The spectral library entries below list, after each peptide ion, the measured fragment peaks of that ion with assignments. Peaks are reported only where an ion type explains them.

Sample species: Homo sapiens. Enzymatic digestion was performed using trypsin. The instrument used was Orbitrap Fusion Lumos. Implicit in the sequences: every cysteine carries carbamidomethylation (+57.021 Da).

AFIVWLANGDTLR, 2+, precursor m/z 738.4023
159.091, 16 [imm(W)] | 175.119, 10 [y1] | 191.117, 30 [a2] | 219.112, 53 [b2] | 286.154, 10 [int(VW)] | 332.197, 48 [b3] | 389.251, 15 [y3] | 399.238, 7 [int(IVW)] | 431.264, 15 [b4] | 561.301, 9 [y5] |
617.341, 9 [b5] | 675.343, 21 [y6] | 746.378, 72 [y7] | 859.462, 66 [y8] | 1045.540, 100 [y9] | 1144.610, 40 [y10] | 1257.692, 7 [y11]
Confidence in the match: 0.99

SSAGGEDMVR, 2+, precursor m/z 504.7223
102.054, 8 [imm(E)] | 129.065, 13 [int(AG)] | 131.081, 9 [int(SA-CO)] | 147.075, 21 [a2] | 157.060, 16 [b2-H2O] | 159.076, 11 [int(SA)] | 175.070, 17 [b2] | 175.118, 22 [y1] | 228.097, 18 [b3-H2O] | 244.093, 4 [int(GGE)] |
405.226, 13 [y3] | 520.252, 18 [y4] | 649.296, 10 [y5] | 706.317, 28 [y6] | 763.338, 100 [y7] | 834.376, 52 [y8]
Confidence in the match: 0.99

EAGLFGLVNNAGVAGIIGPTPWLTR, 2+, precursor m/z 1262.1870
175.117, 6 [y1] | 258.107, 9 [b3] | 276.165, 10 [y2] | 318.180, 7 [int(GLF)] | 343.196, 7 [a4] | 353.180, 10 [b4-H2O] | 371.191, 8 [b4] | 389.250, 11 [y3] | 500.249, 10 [b5-H2O] | 547.287, 5 [a6] |
557.270, 30 [b6-H2O] | 575.282, 9 [b6] | 660.370, 11 [a7] | 670.354, 14 [b7-H2O] | 672.381, 29 [y5] | 688.365, 13 [b7] | 769.420, 6 [b8-H2O] | 787.434, 6 [b8] | 870.480, 25 [y7] | 910.479, 5 [y8-NH3] |
927.503, 100 [y8] | 1040.587, 55 [y9] | 1068.548, 8 [b11-H2O] | 1086.557, 5 [b11] | 1153.670, 9 [y10] | 1210.693, 53 [y11] | 1281.730, 72 [y12] | 1380.796, 12 [y13] | 1437.819, 66 [y14] | 1508.857, 31 [y15] |
1622.898, 27 [y16] | 1719.921, 8 [y17-NH3] | 1736.942, 60 [y17] | 1836.010, 29 [y18]
Confidence in the match: 0.99

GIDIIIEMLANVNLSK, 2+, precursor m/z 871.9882
143.118, 21 [a2] | 201.123, 28 [int(LS)] | 234.145, 26 [y2] | 286.139, 100 [b3] | 371.230, 48 [a4] | 399.224, 68 [b4] | 461.270, 37 [y4] | 484.313, 18 [a5] | 512.302, 36 [b5] | 674.388, 24 [y6] |
745.419, 59 [y7] | 858.508, 47 [y8] | 885.464, 33 [b8] | 989.536, 19 [y9] | 1118.584, 65 [y10] | 1231.666, 98 [y11] | 1344.753, 23 [y12]
Confidence in the match: 0.99

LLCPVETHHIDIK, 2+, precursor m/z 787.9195
133.042, 56 [imm(C(cam))] | 147.112, 18 [y1] | 199.179, 39 [a2] | 227.174, 23 [b2] | 260.196, 43 [y2] | 375.222, 15 [y3] | 387.206, 28 [b3] | 594.821, 23 [y10^2+] | 625.364, 17 [y5] | 665.832, 13 [y11-H2O^2+] |
674.835, 34 [y11^2+] | 762.423, 16 [y6] | 863.467, 14 [y7] | 992.510, 19 [y8] | 1188.633, 100 [y10] | 1348.673, 21 [y11]
Confidence in the match: 0.99